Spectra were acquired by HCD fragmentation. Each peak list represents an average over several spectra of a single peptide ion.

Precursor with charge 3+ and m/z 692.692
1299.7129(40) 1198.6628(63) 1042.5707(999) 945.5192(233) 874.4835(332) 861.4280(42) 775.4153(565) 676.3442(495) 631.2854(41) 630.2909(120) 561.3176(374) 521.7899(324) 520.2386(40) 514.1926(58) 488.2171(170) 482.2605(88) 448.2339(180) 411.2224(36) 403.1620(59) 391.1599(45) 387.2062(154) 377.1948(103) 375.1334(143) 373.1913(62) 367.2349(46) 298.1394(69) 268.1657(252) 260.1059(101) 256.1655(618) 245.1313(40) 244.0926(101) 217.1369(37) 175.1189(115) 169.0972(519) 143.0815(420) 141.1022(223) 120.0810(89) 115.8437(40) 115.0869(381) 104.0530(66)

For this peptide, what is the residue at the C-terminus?
Arginine, symbol R.

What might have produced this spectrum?
(carb)-VLMQDFTGVPAVVDLAAMR, 99%

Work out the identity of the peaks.
imm(M) 104.0530, a1 115.0869, imm(F) 120.0810, int PA-CO 141.1022, b1 143.0815, int PA 169.0972, y1 175.1189, int LM-CO 217.1369, int QD 244.0926, int LM 245.1313, b2 256.1655, int MQ 260.1059, int VPA 268.1657, int VPAV 367.2349, int LMQ 373.1913, int MQD 375.1334, y3 377.1948, b3 387.2062, int QDF 391.1599, y4 448.2339, int PAVVD 482.2605, int LMQD 488.2171, y10++ 521.7899, y5 561.3176, b5 630.2909, b5 M+1 631.2854, y6 676.3442, y7 775.4153, y8 874.4835, y9 945.5192, y10 1042.5707, y12 1198.6628, y13 1299.7129

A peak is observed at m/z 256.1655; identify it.
The m/z 256.1655 peak is b2, meaning the first 2 residues (VL), charge 1+.